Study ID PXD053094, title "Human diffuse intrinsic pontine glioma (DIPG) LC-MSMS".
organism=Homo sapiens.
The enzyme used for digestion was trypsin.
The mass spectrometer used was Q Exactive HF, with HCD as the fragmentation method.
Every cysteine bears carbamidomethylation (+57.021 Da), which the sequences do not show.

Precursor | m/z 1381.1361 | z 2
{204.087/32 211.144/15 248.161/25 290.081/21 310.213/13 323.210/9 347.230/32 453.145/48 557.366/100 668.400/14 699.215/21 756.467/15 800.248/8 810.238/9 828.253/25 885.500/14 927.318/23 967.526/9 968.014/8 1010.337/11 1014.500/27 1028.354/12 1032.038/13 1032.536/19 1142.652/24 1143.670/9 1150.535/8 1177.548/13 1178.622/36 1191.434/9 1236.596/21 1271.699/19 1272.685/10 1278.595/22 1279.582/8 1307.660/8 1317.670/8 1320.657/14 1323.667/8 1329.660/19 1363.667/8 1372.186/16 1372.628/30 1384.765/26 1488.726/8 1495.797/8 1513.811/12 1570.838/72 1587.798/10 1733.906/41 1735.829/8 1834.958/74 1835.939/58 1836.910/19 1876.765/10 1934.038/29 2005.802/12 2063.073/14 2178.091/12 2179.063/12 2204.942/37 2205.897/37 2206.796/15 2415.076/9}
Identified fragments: none made
Proposed peptides: no confident match